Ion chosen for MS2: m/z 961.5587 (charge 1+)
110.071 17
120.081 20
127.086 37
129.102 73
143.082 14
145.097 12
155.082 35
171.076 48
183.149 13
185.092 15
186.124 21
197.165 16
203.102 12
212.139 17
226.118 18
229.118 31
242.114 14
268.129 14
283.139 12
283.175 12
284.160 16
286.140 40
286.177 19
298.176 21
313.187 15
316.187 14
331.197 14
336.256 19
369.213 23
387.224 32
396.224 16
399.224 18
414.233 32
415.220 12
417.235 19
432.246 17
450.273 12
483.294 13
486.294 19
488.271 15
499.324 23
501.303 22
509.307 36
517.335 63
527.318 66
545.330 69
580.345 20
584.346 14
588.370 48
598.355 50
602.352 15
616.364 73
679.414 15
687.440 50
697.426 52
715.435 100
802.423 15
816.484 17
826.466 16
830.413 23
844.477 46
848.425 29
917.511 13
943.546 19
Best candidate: KTTTIAVEV
Reliability: 0.99
Not ruled out: n/a
Formula: C42H76N10O15; Monoisotopic mass: 960.5492 Da; Mass error: +2.4 ppm; Protein match: Vigilin (HDLBP, Q00341); Protein positions: 294-302
Peaks accounted for: 229.118 = y2-H2O, 286.177 = internal TIA, 298.176 = internal TTI-H2O, 316.187 = internal TTI, 331.197 = b3, 387.224 = internal TTIA, 399.224 = y4-H2O, 414.233 = b4-H2O, 415.220 = b4-NH3, 417.235 = y4, 432.246 = b4, 517.335 = a5, 527.318 = b5-H2O, 545.330 = b5, 588.370 = a6, 598.355 = b6-H2O, 616.364 = b6, 687.440 = a7, 697.426 = b7-H2O, 715.435 = b7, 816.484 = a8, 826.466 = b8-H2O, 844.477 = b8, 943.546 = p-H2O

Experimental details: Sample species: Homo sapiens. Conditions of this sample: extract: HLA-I bound peptides (immunoprecipitation). Take into account that no protease digestion was applied to these peptides. The spectra come from Orbitrap Fusion Lumos, and fragmentation was by HCD.